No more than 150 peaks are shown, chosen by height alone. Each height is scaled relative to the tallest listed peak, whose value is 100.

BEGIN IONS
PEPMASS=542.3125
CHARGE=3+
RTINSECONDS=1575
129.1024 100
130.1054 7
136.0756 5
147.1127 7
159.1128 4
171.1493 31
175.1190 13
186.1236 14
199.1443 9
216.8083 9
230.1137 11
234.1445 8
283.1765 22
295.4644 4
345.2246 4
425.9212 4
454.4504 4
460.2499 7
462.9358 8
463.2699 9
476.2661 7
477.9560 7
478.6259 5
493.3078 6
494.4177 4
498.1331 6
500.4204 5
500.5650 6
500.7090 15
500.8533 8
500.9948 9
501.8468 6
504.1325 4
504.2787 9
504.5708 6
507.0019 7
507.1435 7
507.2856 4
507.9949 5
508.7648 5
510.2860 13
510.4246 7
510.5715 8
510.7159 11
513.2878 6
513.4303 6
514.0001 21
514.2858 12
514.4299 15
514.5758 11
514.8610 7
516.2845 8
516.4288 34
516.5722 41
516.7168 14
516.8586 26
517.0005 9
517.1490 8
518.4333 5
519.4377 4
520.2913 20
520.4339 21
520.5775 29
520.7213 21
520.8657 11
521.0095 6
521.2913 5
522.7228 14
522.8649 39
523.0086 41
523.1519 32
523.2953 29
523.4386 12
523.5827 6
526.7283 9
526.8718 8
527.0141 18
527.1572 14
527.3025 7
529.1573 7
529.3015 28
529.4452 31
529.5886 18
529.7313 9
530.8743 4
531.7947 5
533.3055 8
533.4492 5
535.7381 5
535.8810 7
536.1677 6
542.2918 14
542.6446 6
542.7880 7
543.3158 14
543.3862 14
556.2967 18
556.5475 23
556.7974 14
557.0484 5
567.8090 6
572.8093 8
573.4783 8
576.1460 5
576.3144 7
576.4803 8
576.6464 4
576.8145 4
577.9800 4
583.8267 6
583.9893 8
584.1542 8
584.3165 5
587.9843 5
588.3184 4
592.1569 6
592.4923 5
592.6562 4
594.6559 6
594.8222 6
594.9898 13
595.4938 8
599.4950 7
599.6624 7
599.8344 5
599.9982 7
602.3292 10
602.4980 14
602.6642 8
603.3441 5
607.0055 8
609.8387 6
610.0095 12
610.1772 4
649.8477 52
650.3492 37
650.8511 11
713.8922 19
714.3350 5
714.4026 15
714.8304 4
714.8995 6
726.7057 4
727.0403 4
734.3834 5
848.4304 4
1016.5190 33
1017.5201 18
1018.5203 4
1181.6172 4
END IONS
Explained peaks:
147.1127 y_1 +K
234.1445 y_2 +S
504.2787 y_5 +QAA
603.3441 y_6 +V
734.3834 y_7 +M
848.4304 y_8 +N
1016.5190 y_10 +PA
508.7648 y_10^2
572.8093 y_11^2 +K
649.8477 y_13^2 +PG
713.8922 y_14^2 +K
476.2661 y_14^3
199.1443 b_2 +VV
129.1024 y_1-H2O
345.2246 b_7-NH3^2
171.1493 a_2
130.1054 y_1-H2O+i
650.3492 y_13^2+i
650.8511 y_13^2+2i
1017.5201 y_10+i
1018.5203 y_10+2i
What it could be:
1. VVKPGKPANMVQAASK - 0.90
PTMs: none; Calculated monoisotopic mass: 1623.9130 Da; Mass error: +1.6 ppm; Explained intensity: 22%; From protein: Large ribosomal subunit protein uL4m (A0A0F7SL10); Protein positions: 225-240; Organism: Phaffia rhodozyma; Measured neutral mass: 1623.916 Da; Order taken from the database: P4-G5, P7-A8, Q12-A14

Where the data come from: The material is from Phaffia rhodozyma. Experimental condition: strain: CBS 6938; genotype: wild type; material: cells; time: 12 h culture; extract: K-ε-GG ubiquitin remnant peptide enrichment. For digestion, trypsin was used. Spectra were acquired by HCD fragmentation; the instrument was Q Exactive HF-X.